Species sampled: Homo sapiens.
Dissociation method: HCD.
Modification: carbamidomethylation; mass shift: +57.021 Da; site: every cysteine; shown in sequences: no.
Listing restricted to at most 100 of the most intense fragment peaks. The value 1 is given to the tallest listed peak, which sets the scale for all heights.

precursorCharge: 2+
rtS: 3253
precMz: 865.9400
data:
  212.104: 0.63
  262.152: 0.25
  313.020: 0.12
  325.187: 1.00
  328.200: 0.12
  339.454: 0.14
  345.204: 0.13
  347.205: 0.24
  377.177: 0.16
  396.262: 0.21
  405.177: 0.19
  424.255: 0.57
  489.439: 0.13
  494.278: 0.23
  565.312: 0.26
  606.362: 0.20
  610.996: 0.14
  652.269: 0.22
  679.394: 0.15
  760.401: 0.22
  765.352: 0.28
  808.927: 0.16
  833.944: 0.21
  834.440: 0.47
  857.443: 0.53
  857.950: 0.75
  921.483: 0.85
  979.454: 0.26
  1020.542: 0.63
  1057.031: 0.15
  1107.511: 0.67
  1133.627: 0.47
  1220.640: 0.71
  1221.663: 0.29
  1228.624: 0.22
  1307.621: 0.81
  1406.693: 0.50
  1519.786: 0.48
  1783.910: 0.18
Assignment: PNIVSLQDVLM[+15.9949]QDSR
Conf.: very strong
Modifications: oxidation on M11; Matched intensity: 48%; Backbone bonds with an ion: 9 of 14; Organism: Homo sapiens; Measured neutral mass: 1729.865 Da
Fragment assignments: 325.19 [b3]; 1307.62 [y11]; 1107.51 [y9]; 212.10 [b2]; 424.26 [b4]; 1406.69 [y12]; 1519.79 [y13]; 765.35 [y6]; 979.45 [y8]; 262.15 [y2]; 652.27 [y5]; 760.40 [y13 2+]; 833.94 [p-CH4SO 2+]; 396.26 [a4]; 606.36 [b6-H2O]; 377.18 [y3]